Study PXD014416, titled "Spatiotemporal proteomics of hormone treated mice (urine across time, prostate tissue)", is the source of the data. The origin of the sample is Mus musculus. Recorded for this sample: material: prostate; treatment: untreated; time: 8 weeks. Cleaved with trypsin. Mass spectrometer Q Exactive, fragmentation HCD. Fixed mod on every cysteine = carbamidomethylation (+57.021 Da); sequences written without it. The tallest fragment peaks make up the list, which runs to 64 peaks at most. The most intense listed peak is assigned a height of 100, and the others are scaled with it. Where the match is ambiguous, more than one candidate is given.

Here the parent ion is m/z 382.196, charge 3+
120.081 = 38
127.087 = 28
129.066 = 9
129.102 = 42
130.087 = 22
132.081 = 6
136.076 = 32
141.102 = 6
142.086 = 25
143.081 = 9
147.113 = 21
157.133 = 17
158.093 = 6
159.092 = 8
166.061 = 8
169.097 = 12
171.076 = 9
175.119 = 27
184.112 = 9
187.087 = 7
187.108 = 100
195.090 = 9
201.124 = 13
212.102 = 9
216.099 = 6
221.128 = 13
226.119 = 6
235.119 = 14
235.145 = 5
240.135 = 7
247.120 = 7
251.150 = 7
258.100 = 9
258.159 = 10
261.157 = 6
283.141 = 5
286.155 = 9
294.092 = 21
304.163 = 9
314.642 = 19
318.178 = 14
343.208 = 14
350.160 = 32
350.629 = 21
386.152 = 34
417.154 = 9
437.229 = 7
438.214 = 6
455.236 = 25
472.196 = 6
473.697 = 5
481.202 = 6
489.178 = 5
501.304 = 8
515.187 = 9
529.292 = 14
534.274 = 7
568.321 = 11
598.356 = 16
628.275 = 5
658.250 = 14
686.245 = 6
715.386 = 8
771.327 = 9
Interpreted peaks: 147.113 [y1], 261.157 [y2], 318.178 [y3], 455.236 [y4], 568.321 [y5], 715.386 [y6], 129.102 [y1-H2O], 130.087 [y1-NH3], 437.229 [y4-H2O], 438.214 [y4-NH3], 187.108 [a2], 120.081 [F immonium]
Sequences that fit:
  DVNTFIHGNK 99%
Elemental formula: C50H77N15O16 | Monoisotopic mass: 1143.5673 Da | Cleavages seen: 6 of 9 | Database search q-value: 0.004 | Source protein: Angiogenin (Ang, P21570) | Location: 65-74 | Order not shown by the fragments: D1-T4